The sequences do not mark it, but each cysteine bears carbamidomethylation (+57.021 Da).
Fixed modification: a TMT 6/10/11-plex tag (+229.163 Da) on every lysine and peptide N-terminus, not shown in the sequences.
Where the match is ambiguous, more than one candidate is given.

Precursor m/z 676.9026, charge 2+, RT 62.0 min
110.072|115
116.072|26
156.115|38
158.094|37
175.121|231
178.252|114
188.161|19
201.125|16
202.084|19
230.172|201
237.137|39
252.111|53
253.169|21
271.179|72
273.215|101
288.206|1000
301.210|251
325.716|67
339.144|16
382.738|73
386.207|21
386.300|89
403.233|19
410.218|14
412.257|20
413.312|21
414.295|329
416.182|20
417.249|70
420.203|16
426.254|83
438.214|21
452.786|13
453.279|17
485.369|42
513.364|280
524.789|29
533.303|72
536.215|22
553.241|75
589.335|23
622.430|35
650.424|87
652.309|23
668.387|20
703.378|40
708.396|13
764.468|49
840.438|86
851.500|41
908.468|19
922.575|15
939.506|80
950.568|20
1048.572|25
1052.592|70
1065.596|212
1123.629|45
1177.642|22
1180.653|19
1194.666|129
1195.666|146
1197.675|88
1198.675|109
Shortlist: {"AIVHNSVDIR": "firm"}
Molecular formula: C56[13C]4H102N17[15N]O17
Error: +9.7 ppm
Share of listed intensity explained: 79%
Backbone bonds with an ion: 9 of 9
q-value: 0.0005
Source protein: t-SNARE coiled-coil homology domain-containing protein (Dhaf_4211, B8FTX6)
Taxon: Desulfitobacterium hafniense
Precursor neutral mass: 1351.791 Da
Order not fixed by the main ion series: none
Interpreted peaks:
288.206 y2
414.295 b2
513.364 b3
301.210 b1
175.121 y1
1065.596 b8
230.172 cleaved tag
110.072 imm H
273.215 a1
386.300 a2
650.424 b4
840.438 y7
426.254 b6^2+
939.506 y8
382.738 b5^2+
533.303 b8^2+
271.179 y2-17
1052.592 y9
417.249 b6-18^2+
252.111 internal HN
764.468 b5
485.369 a3
851.500 b6
703.378 y6
237.137 internal VH
158.094 y1-17
622.430 a4
524.789 b8-17^2+
1048.572 b8-17
589.335 y5
438.214 internal VHNS
386.207 y3-17
416.182 internal NSVD
950.568 b7
668.387 precursor-17^2+
403.233 y3
202.084 internal NS
339.144 internal HNS
922.575 a7

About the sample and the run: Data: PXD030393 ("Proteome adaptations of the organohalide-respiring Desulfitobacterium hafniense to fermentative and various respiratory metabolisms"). Sampled organism(s): Desulfitobacterium hafniense DCB-2. Recorded for this sample: strain: DCB-2; material: cells; extract: OFF-Gel peptide fraction; fraction: 09. The peptides result from digestion with trypsin. MS instrument: Orbitrap Fusion Lumos | fragmentation: HCD.